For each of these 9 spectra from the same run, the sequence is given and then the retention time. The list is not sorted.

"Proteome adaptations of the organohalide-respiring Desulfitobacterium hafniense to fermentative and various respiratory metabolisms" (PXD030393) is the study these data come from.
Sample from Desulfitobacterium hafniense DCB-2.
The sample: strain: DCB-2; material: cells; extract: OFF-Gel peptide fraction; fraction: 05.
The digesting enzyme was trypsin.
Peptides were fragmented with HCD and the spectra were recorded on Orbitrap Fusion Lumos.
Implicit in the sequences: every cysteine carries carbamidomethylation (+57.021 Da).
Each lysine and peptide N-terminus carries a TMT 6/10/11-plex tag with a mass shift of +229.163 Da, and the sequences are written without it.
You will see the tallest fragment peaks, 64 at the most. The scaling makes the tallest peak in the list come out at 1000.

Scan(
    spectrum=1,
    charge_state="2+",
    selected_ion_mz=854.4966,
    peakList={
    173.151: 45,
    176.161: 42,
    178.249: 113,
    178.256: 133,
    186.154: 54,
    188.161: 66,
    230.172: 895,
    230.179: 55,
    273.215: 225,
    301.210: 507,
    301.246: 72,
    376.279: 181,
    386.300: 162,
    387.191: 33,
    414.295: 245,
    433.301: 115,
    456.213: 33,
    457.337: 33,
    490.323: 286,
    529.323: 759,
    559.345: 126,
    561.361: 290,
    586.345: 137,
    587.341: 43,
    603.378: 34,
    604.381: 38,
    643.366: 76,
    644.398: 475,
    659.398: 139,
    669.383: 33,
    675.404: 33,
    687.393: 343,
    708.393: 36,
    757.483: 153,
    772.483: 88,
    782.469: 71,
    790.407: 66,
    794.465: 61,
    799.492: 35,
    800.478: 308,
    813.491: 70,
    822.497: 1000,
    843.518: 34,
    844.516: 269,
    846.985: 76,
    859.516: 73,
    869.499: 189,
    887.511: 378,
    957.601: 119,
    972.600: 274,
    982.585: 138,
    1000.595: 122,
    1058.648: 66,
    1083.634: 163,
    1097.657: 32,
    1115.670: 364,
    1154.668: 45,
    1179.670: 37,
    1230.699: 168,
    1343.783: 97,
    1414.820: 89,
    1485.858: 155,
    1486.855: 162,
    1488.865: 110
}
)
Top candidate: AIDGTLSIM(+15.99)AGGK
Confidence: 99%
Interpreted peaks: 230.172 -> tag ion | 273.215 -> a(1) | 301.210 -> b(1) | 376.279 -> y(1) | 386.300 -> a(2) | 387.191 -> internal IDGT | 414.295 -> b(2) | 433.301 -> y(2) | 490.323 -> y(3) | 529.323 -> b(3) | 561.361 -> y(4) | 586.345 -> b(4) | 644.398 -> y(5)-CH4SO | 659.398 -> a(5) | 669.383 -> b(5)-H2O | 687.393 -> b(5) | 708.393 -> y(5) | 757.483 -> y(6)-CH4SO | 772.483 -> a(6) | 782.469 -> b(6)-H2O | 800.478 -> b(6) | 822.497 -> precursor-CH4SO(2+) | 844.516 -> y(7)-CH4SO | 859.516 -> a(7) | 869.499 -> b(7)-H2O | 887.511 -> b(7) | 957.601 -> y(8)-CH4SO | 972.600 -> a(8) | 982.585 -> b(8)-H2O | 1000.595 -> b(8) | 1058.648 -> y(9)-CH4SO | 1083.634 -> b(9)-CH4SO | 1115.670 -> y(10)-CH4SO | 1154.668 -> b(10)-CH4SO | 1179.670 -> y(10) | 1230.699 -> y(11)-CH4SO | 1343.783 -> y(12)-CH4SO
Eluted at 85.1 min

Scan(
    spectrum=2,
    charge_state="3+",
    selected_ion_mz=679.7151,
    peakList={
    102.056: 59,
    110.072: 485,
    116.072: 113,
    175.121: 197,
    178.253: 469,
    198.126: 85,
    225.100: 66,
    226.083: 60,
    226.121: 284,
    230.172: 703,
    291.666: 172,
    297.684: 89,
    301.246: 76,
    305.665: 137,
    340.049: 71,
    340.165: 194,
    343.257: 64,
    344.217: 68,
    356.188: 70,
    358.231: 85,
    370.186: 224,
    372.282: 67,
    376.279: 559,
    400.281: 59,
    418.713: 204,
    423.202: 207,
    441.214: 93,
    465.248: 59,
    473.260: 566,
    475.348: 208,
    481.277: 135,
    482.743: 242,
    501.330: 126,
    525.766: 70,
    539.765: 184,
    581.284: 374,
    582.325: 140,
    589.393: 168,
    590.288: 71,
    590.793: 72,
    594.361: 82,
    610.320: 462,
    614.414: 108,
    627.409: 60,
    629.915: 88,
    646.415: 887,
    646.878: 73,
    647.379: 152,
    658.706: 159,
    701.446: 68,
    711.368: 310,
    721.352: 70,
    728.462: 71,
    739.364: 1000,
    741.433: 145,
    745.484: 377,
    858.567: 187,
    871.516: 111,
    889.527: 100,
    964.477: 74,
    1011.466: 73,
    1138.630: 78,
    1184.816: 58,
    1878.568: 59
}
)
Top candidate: QDHEPQNTLVGNVK
Confidence: 99%
Interpreted peaks: 102.056 -> immonium E | 110.072 -> immonium H | 198.126 -> internal PQ-CO | 226.121 -> internal PQ | 230.172 -> tag ion | 305.665 -> b(3)(2+) | 340.165 -> internal PQN | 358.231 -> b(1) | 370.186 -> b(4)(2+) | 376.279 -> y(1) | 418.713 -> b(5)(2+) | 441.214 -> internal PQNT | 473.260 -> b(2) | 475.348 -> y(2) | 482.743 -> b(6)(2+) | 539.765 -> b(7)(2+) | 581.284 -> b(8)-H2O(2+) | 582.325 -> a(3) | 589.393 -> y(3) | 590.288 -> b(8)(2+) | 590.793 -> b(8)(2+) isotope | 610.320 -> b(3) | 646.415 -> y(4) | 711.368 -> a(4) | 721.352 -> b(4)-H2O | 728.462 -> y(5)-NH3 | 739.364 -> b(4) | 745.484 -> y(5) | 858.567 -> y(6) | 964.477 -> b(6)
Eluted at 67.0 min

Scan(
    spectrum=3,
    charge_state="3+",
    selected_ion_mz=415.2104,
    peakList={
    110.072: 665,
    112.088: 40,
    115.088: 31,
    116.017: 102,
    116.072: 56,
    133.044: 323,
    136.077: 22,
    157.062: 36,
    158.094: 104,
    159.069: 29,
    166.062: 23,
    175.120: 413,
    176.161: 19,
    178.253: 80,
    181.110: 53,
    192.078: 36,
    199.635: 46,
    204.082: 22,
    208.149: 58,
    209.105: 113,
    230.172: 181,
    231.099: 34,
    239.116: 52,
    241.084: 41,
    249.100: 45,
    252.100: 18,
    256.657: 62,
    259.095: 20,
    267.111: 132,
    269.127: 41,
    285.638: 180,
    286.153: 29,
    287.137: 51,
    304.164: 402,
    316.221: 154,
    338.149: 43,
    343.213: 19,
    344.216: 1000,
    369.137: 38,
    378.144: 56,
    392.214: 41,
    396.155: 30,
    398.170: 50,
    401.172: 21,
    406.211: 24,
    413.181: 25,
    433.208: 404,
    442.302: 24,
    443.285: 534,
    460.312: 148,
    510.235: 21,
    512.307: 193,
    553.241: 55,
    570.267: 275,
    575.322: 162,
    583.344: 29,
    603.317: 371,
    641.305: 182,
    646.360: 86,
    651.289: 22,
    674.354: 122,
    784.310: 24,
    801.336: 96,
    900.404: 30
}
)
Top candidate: NVCAHEER
Confidence: 99%
Interpreted peaks: 110.072 -> immonium H | 112.088 -> immonium R-NH3 | 133.044 -> immonium C(cam) | 158.094 -> y(1)-NH3 | 175.120 -> y(1) | 181.110 -> internal AH-CO | 209.105 -> internal AH | 230.172 -> tag ion | 231.099 -> internal EE-CO | 239.116 -> internal HE-CO | 241.084 -> internal EE-H2O | 249.100 -> internal HE-H2O | 259.095 -> internal EE | 267.111 -> internal HE | 285.638 -> y(4)(2+) | 286.153 -> y(2)-H2O | 287.137 -> y(2)-NH3 | 304.164 -> y(2) | 316.221 -> a(1) | 338.149 -> internal AHE | 344.216 -> b(1) | 369.137 -> internal CAH | 378.144 -> internal HEE-H2O | 396.155 -> internal HEE | 401.172 -> y(6)(2+) | 406.211 -> b(5)(2+) | 433.208 -> y(3) | 443.285 -> b(2) | 553.241 -> y(4)-NH3 | 570.267 -> y(4) | 575.322 -> a(3) | 603.317 -> b(3) | 641.305 -> y(5) | 646.360 -> a(4) | 674.354 -> b(4) | 784.310 -> y(6)-NH3 | 801.336 -> y(6) | 900.404 -> y(7)
Eluted at 37.4 min

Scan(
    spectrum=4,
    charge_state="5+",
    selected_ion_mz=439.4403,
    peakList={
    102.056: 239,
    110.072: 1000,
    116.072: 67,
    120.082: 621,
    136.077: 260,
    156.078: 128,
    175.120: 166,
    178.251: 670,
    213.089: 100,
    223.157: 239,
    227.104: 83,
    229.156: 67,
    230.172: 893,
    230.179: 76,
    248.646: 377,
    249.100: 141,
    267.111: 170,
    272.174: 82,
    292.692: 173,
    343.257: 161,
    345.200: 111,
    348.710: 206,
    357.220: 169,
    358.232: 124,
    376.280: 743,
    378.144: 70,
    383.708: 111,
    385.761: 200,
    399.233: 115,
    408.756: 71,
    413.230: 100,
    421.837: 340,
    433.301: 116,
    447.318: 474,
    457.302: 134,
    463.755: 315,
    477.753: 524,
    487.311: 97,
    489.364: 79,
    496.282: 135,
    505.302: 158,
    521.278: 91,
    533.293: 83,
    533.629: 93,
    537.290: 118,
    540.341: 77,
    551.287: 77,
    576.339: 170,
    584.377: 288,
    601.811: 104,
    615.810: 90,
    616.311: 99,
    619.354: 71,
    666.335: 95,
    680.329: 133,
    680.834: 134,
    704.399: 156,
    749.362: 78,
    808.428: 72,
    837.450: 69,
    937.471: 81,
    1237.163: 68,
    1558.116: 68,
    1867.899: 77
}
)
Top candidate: YFREEFEEHIHAK
Confidence: 99%
Interpreted peaks: 102.056 -> immonium E | 110.072 -> immonium H | 120.082 -> immonium F | 136.077 -> immonium Y | 230.172 -> tag ion | 292.692 -> y(3)(2+) | 348.710 -> b(3)(2+) | 376.280 -> y(1) | 413.230 -> b(4)(2+) | 447.318 -> y(2) | 477.753 -> b(5)(2+) | 551.287 -> b(6)(2+) | 584.377 -> y(3) | 615.810 -> b(7)(2+) | 616.311 -> b(7)(2+) isotope | 680.329 -> b(8)(2+) | 680.834 -> b(8)(2+) isotope | 808.428 -> b(4)-NH3 | 937.471 -> b(5)-NH3
Eluted at 74.7 min

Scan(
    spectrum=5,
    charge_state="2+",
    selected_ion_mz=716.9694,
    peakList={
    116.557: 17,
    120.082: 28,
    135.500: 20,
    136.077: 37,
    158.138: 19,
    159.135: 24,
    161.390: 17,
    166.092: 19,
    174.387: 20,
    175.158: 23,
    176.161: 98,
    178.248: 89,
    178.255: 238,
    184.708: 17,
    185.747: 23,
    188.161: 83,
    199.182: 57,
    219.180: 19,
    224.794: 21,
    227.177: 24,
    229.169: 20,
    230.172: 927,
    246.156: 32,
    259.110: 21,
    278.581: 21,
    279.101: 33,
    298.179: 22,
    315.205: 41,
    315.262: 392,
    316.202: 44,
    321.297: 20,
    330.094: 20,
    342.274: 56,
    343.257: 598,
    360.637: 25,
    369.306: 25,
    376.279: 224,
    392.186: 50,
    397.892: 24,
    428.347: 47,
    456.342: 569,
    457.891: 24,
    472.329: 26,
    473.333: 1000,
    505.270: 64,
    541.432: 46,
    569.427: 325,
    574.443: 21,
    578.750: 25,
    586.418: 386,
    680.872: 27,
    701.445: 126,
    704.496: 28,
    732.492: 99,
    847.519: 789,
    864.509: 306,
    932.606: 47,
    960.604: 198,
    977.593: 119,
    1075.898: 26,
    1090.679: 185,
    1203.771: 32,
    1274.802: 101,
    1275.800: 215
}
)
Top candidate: ILIYDLPK
Confidence: 99%
Interpreted peaks: 136.077 -> immonium Y | 199.182 -> internal LI-CO | 227.177 -> internal LI | 230.172 -> tag ion | 279.101 -> internal YD | 315.262 -> a(1) | 343.257 -> b(1) | 376.279 -> y(1) | 392.186 -> internal IYD | 428.347 -> a(2) | 456.342 -> b(2) | 473.333 -> y(2) | 505.270 -> internal LIYD | 541.432 -> a(3) | 569.427 -> b(3) | 586.418 -> y(3) | 701.445 -> y(4) | 704.496 -> a(4) | 732.492 -> b(4) | 847.519 -> b(5) | 864.509 -> y(5) | 932.606 -> a(6) | 960.604 -> b(6) | 977.593 -> y(6) | 1090.679 -> y(7)
Eluted at 107.9 min

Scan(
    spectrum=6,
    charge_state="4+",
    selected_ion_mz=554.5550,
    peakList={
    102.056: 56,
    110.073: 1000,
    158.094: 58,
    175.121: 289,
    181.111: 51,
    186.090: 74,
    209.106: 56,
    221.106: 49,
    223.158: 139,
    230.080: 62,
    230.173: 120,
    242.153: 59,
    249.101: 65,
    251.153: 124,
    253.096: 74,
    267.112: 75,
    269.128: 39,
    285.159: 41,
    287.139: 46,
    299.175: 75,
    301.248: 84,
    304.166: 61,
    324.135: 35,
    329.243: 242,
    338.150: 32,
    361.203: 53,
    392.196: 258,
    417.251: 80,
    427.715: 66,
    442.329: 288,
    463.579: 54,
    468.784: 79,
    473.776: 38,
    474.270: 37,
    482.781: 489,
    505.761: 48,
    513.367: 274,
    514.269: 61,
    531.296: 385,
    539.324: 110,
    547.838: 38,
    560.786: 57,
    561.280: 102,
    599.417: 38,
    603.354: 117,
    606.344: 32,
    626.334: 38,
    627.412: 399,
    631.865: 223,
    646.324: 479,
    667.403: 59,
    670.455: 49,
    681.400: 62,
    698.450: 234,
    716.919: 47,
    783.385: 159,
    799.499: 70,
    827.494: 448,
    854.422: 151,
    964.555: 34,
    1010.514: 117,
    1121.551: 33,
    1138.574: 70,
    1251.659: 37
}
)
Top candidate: VIANAEHLQGVAHDNLER
Confidence: 99%
Interpreted peaks: 102.056 -> immonium E | 110.073 -> immonium H | 158.094 -> y(1)-NH3 | 175.121 -> y(1) | 181.111 -> internal AH-CO | 186.090 -> internal AN | 209.106 -> internal AH | 223.158 -> internal HL-CO | 230.080 -> internal DN | 230.173 -> tag ion | 242.153 -> internal LQ | 249.101 -> internal EH-H2O | 251.153 -> internal HL | 253.096 -> internal HD | 267.112 -> internal EH | 285.159 -> internal QGV | 287.139 -> y(2)-NH3 | 299.175 -> internal IAN | 301.248 -> a(1) | 304.166 -> y(2) | 324.135 -> internal AHD | 329.243 -> b(1) | 338.150 -> internal AEH | 392.196 -> y(6)(2+) | 417.251 -> y(3) | 427.715 -> y(7)(2+) | 442.329 -> b(2) | 463.579 -> y(12)(3+) | 473.776 -> b(7)-H2O(2+) | 474.270 -> b(7)-NH3(2+) | 482.781 -> b(7)(2+) | 505.761 -> y(9)(2+) | 513.367 -> b(3) | 514.269 -> y(4)-NH3 | 531.296 -> y(4) | 539.324 -> b(8)(2+) | 560.786 -> y(10)-H2O(2+) | 561.280 -> y(10)-NH3(2+) | 599.417 -> a(4) | 603.354 -> b(9)(2+) | 626.334 -> y(11)(2+) | 627.412 -> b(4) | 631.865 -> b(10)(2+) | 646.324 -> y(5) | 670.455 -> a(5) | 681.400 -> b(11)(2+) | 698.450 -> b(5) | 716.919 -> b(12)(2+) | 783.385 -> y(6) | 799.499 -> a(6) | 827.494 -> b(6) | 854.422 -> y(7) | 964.555 -> b(7) | 1010.514 -> y(9) | 1121.551 -> y(10)-NH3 | 1138.574 -> y(10) | 1251.659 -> y(11)
Eluted at 73.3 min

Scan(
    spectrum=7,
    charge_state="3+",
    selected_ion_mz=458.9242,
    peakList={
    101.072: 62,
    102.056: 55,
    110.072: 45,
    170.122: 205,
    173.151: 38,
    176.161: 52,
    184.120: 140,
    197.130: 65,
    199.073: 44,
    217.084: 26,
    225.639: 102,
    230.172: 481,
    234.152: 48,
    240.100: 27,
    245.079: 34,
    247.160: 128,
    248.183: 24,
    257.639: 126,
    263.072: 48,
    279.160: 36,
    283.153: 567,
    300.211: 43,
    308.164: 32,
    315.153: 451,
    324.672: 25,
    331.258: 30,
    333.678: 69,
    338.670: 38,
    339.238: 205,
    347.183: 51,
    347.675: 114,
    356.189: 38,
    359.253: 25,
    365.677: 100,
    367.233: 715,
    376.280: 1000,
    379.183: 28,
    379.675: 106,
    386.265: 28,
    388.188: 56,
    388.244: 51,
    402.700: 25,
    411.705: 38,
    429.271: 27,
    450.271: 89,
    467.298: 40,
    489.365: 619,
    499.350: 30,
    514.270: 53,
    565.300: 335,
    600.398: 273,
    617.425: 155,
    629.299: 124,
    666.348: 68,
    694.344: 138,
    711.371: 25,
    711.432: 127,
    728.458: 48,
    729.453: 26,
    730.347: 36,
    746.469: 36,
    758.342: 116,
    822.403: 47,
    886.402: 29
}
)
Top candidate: HM(+15.99)DEQLK
Confidence: 99%
Interpreted peaks: 101.072 -> immonium Q | 102.056 -> immonium E | 110.072 -> immonium H | 184.120 -> b(1)(2+) | 217.084 -> internal DE-CO | 230.172 -> tag ion | 245.079 -> internal DE | 257.639 -> b(2)(2+) | 263.072 -> internal M(+15.99)D | 315.153 -> b(3)(2+) | 339.238 -> a(1) | 359.253 -> y(1)-NH3 | 367.233 -> b(1) | 376.280 -> y(1) | 379.675 -> b(4)(2+) | 450.271 -> b(2)-CH4SO | 489.365 -> y(2) | 514.270 -> b(2) | 565.300 -> b(3)-CH4SO | 600.398 -> y(3)-NH3 | 617.425 -> y(3) | 629.299 -> b(3) | 694.344 -> b(4)-CH4SO | 728.458 -> y(4)-H2O | 730.347 -> a(4) | 746.469 -> y(4) | 758.342 -> b(4) | 822.403 -> b(5)-CH4SO | 886.402 -> b(5)
Eluted at 49.7 min

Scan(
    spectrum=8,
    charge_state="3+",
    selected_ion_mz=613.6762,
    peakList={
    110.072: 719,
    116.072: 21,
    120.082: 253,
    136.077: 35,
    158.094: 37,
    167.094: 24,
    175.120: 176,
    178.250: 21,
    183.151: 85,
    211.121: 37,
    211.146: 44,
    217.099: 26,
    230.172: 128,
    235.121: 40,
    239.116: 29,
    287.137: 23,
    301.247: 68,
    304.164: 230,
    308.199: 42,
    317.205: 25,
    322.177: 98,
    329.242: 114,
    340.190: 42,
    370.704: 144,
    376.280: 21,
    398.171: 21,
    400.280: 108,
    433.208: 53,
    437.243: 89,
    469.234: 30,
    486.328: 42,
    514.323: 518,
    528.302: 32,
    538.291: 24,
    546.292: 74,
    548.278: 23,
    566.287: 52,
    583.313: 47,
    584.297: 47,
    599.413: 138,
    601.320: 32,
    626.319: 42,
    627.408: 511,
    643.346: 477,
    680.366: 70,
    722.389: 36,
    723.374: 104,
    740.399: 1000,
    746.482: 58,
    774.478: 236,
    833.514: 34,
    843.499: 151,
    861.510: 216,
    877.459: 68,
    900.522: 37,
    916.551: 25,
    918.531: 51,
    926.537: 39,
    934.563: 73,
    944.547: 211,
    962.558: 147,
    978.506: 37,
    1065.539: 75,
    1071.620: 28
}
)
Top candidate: VANLFSTHPPIEER
Confidence: 99%
Interpreted peaks: 110.072 -> immonium H | 120.082 -> immonium F | 158.094 -> y(1)-NH3 | 175.120 -> y(1) | 183.151 -> internal PI-CO | 211.121 -> internal TH-CO | 211.146 -> internal PI | 230.172 -> tag ion | 235.121 -> internal HP | 239.116 -> internal TH | 287.137 -> y(2)-NH3 | 301.247 -> a(1) | 304.164 -> y(2) | 308.199 -> internal PPI | 322.177 -> y(5)(2+) | 329.242 -> b(1) | 340.190 -> internal PIE | 370.704 -> y(6)(2+) | 400.280 -> b(2) | 433.208 -> y(3) | 437.243 -> internal PPIE | 469.234 -> internal PIEE | 486.328 -> a(3) | 514.323 -> b(3) | 546.292 -> y(4) | 566.287 -> internal PPIEE | 599.413 -> a(4) | 626.319 -> y(5)-NH3 | 627.408 -> b(4) | 643.346 -> y(5) | 722.389 -> y(6)-H2O | 723.374 -> y(6)-NH3 | 740.399 -> y(6) | 746.482 -> a(5) | 774.478 -> b(5) | 833.514 -> a(6) | 843.499 -> b(6)-H2O | 861.510 -> b(6) | 877.459 -> y(7) | 934.563 -> a(7) | 944.547 -> b(7)-H2O | 962.558 -> b(7) | 978.506 -> y(8) | 1065.539 -> y(9)
Eluted at 88.0 min

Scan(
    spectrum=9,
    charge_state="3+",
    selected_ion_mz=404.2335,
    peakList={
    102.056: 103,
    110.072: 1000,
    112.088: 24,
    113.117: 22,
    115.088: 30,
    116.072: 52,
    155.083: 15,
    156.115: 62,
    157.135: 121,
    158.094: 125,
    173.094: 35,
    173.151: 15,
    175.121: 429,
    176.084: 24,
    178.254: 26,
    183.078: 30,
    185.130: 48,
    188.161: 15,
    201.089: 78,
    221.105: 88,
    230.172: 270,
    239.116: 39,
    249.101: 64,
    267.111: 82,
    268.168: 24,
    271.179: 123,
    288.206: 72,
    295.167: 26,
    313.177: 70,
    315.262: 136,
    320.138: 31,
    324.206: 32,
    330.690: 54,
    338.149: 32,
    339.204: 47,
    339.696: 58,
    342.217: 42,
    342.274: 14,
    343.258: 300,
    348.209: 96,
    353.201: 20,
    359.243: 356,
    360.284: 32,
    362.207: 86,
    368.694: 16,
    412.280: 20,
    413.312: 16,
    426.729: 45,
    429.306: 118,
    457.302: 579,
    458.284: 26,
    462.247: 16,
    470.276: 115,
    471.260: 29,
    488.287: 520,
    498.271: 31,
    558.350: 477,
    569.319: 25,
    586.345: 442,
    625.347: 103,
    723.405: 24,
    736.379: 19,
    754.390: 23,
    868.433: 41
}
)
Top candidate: LNEHEAIR
Confidence: 99%
Interpreted peaks: 102.056 -> immonium E | 110.072 -> immonium H | 112.088 -> immonium R-NH3 | 157.135 -> internal AI-CO | 158.094 -> y(1)-NH3 | 173.094 -> internal EA-CO | 175.121 -> y(1) | 183.078 -> internal EA-H2O | 185.130 -> internal AI | 201.089 -> internal EA | 230.172 -> tag ion | 239.116 -> internal EH-CO | 249.101 -> internal EH-H2O | 267.111 -> internal EH | 271.179 -> y(2)-NH3 | 288.206 -> y(2) | 313.177 -> y(5)(2+) | 315.262 -> a(1) | 320.138 -> internal HEA-H2O | 338.149 -> internal HEA | 342.217 -> y(3)-NH3 | 343.258 -> b(1) | 353.201 -> b(4)-H2O(2+) | 359.243 -> y(3) | 362.207 -> b(4)(2+) | 368.694 -> y(6)-H2O(2+) | 426.729 -> b(5)(2+) | 429.306 -> a(2) | 457.302 -> b(2) | 462.247 -> b(6)(2+) | 470.276 -> y(4)-H2O | 471.260 -> y(4)-NH3 | 488.287 -> y(4) | 558.350 -> a(3) | 569.319 -> b(3)-NH3 | 586.345 -> b(3) | 625.347 -> y(5) | 723.405 -> b(4) | 736.379 -> y(6)-H2O | 754.390 -> y(6) | 868.433 -> y(7)
Eluted at 53.3 min